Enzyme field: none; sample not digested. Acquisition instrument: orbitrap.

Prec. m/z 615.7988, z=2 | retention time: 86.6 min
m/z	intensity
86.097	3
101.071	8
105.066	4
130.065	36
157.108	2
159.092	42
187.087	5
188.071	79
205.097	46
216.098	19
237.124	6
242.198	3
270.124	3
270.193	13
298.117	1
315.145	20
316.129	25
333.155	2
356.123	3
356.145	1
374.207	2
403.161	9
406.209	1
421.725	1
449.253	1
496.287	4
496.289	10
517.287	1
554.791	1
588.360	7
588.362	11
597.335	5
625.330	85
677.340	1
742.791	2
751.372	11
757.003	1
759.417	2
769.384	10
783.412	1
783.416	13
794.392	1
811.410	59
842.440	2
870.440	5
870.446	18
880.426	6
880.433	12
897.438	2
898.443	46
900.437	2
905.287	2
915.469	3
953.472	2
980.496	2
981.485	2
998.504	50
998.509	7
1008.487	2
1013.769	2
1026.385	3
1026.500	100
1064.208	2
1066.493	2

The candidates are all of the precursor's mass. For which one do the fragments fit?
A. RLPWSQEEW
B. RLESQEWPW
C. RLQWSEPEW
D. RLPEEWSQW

Select D (RLPEEWSQW). Matched b and y fragment ions: 3 for A, 3 for B, 3 for C and 9 for D.

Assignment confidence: almost certain
Peak identities:
* 1026.500 = b8
* 625.330 = b5
* 811.410 = b6
* 998.504 = a8
* 205.097 = y1
* 898.443 = b7
* 159.092 = W immonium
* 316.129 = y2-NH3
* 315.145 = y2-H2O
* 216.098 = internal-SQ
* 870.446 = a7
* 783.416 = a6
* 270.193 = b2
* 880.433 = b7-H2O
* 403.161 = y3-NH3
* 101.071 = Q immonium
* 597.335 = a5
* 187.087 = y1-H2O
* 496.287 = b4
* 86.097 = L/I immonium
* 242.198 = a2
* 333.155 = y2
* 1008.487 = b8-H2O
* 356.145 = internal-PEE
* 406.209 = b6 2+